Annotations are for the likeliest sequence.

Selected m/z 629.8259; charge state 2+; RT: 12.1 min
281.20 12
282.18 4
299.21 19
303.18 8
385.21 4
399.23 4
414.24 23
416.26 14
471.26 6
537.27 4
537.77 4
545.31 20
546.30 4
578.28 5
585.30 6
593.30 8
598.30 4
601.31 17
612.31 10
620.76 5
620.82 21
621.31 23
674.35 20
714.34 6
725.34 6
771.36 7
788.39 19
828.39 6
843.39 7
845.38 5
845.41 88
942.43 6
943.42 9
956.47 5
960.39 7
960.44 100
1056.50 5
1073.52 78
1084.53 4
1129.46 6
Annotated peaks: y_2 +QR (303.18), y_3 +L (416.26), y_4 +E (545.31), y_5 +E (674.35), y_6 +N (788.39), y_7 +G (845.41), y_8 +D (960.44), y_9 +L (1073.52), y_9++ (537.27), y_10++ +K (601.31), b_3 +GKL (299.21), b_4 +D (414.24), b_5 +G (471.26), b_6 +N (585.30), b_7 +E (714.34), b_8 +E (843.39), b_9 +L (956.47), b_10 +Q (1084.53), y_3-NH3 (399.23), y_6-NH3 (771.36), y_7-NH3 (828.39), y_8-H2O (942.43), y_8-NH3 (943.42), y_9-NH3 (1056.50), b_3-H2O (281.20), b_3-NH3 (282.18), prec-H2O++ (620.82), prec-NH3++ (621.31), y_9++ isotope (537.77)
Candidate sequences:
1. GKLDGNEELQR - 0.99
Mods: none; Calculated monoisotopic mass: 1257.6313 Da; Cleavages seen: 10 of 10; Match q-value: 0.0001; Order not shown by the fragments: none

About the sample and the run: Derived from Adineta vaga. The sample: material: whole animal soluble protein extract. Proteolysis: trypsin. MS/MS acquired on timsTOF Pro.